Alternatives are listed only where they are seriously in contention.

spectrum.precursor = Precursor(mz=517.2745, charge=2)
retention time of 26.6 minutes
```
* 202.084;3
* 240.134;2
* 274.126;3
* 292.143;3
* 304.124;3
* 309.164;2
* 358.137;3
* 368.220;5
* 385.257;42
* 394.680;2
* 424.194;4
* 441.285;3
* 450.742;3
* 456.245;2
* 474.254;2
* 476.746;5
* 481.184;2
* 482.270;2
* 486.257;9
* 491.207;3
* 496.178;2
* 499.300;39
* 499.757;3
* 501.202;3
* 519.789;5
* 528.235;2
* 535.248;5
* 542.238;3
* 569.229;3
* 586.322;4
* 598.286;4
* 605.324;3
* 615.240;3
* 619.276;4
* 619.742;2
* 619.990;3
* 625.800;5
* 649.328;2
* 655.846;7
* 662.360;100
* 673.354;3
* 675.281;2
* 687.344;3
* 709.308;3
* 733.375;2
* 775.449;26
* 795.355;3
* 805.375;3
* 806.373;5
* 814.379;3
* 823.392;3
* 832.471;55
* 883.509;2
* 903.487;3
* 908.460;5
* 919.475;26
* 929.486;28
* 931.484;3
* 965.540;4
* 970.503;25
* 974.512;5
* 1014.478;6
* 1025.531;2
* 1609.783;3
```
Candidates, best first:
  NSGLYNPIR, 0.99
Error: -0.8 ppm | Backbone bonds with an ion: 5 of 8 | Protein: Penicillin-binding protein 1A (mrcA, Q8KRN9) | Position in protein: 221-229 | Organism: Flavobacterium johnsoniae
Peak labels: 202.084 -> b2 | 385.257 -> y3 | 482.270 -> y4-NH3 | 499.300 -> y4 | 535.248 -> b5 | 662.360 -> y5 | 775.449 -> y6 | 832.471 -> y7

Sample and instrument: Taxon: Flavobacterium johnsoniae. The protein sample was treated with trypsin for digestion. The mass spectrometer used for acquisition was timsTOF Pro.